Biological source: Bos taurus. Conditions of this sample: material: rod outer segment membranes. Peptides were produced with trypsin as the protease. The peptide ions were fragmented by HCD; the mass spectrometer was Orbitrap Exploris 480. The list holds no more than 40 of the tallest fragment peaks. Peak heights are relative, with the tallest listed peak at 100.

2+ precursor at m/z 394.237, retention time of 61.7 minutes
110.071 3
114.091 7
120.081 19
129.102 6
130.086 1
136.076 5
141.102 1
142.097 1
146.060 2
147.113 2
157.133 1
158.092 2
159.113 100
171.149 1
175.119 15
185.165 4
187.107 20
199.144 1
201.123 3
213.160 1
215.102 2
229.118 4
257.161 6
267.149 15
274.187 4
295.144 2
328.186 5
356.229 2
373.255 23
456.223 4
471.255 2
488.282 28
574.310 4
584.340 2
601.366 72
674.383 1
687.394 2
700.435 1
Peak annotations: {"158.092": "y1-NH3", "159.113": "a2", "171.149": "internal VV-CO", "175.119": "y1", "185.165": "internal VL-CO", "187.107": "b2", "199.144": "internal VV", "201.123": "internal LD-CO", "213.160": "internal VL", "215.102": "internal DV", "229.118": "internal LD", "257.161": "y2-NH3", "274.187": "y2", "328.186": "internal VLD", "356.229": "y3-NH3", "373.255": "y3", "471.255": "y4-NH3", "488.282": "y4", "584.340": "y5-NH3", "601.366": "y5", "700.435": "y6"}
Shortlist:
#1 SVLDVVR (0.99)
Modified residues: none | Matched intensity: 79% | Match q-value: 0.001